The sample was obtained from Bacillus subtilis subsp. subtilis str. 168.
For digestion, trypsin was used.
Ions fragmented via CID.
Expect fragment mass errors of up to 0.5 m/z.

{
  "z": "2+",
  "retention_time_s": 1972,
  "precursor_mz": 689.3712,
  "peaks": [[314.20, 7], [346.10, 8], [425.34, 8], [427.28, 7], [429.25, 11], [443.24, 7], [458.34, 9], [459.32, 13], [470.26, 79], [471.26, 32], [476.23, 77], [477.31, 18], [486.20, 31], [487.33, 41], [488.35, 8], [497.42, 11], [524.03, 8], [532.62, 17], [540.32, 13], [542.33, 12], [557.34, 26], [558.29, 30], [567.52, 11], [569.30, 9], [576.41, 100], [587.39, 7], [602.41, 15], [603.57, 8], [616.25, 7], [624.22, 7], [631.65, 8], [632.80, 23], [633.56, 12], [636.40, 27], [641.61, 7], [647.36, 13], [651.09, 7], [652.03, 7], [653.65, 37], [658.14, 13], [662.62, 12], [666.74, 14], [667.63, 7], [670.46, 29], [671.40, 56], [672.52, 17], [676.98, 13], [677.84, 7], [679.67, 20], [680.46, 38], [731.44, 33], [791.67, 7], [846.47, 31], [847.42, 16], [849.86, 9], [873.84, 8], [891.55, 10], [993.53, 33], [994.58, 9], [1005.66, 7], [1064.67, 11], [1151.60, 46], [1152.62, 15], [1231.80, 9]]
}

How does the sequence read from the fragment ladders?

A neutral mass of 1376.728 Da follows from the precursor at m/z 689.3712 with charge 2+.

y ions: C-terminus first, starting mass water plus a proton (19.018):
y 487.33: +468.31 = residues not identified by this step
y 602.41: +115.08 = D
y 731.44: +129.03 = E
y 846.47: +115.03 = D
y 993.53: +147.06 = F
y 1064.67: +71.14 = A
y 1151.60: +86.93 = S
Gap from the last y ion to MH+: 226.14 = perhaps E + P, or L/I + L/I (order unknown)

b-ion series, N-terminus onward, starting at 1.007 (a proton):
b 314.20: +313.19 = residues not identified by this step
b 647.36: +333.16 = perhaps F + W, or M(+15.99) + W (order unknown)
b 891.55: +244.19 = perhaps D + E, or F + P, or L/I + M, or M(+15.99) + P (order unknown)
b 1231.80: +340.25 = residues not identified by this step
Interval from the last b ion to the full peptide (MH+ less H2O): 127.92 = K/Q

Combined: <gap 226.14>SAFDED<gap 340.25>(K/Q). These steps give only the mass of each gap.

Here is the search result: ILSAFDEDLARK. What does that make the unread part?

Gap 226.14 -> IL (226.168)
Gap 340.25 -> LAR (340.222)
Its calculated mass is 1376.730 Da, and the precursor gives 1376.728.

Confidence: 99%
Ion assignments:
- 576.41: y10^2+
- 1151.60: y10
- 487.33: y4
- 680.46: p-H2O^2+
- 993.53: y8
- 731.44: y6
- 846.47: y7
- 632.80: y11^2+
- 847.42: y7 13C
- 602.41: y5
- 1152.62: y10 13C
- 647.36: b6
- 497.42: y8^2+
- 1064.67: y9
- 891.55: b8
- 994.58: y8 13C
- 1231.80: b11
- 603.57: y5 13C
- 488.35: y4 13C
- 314.20: b3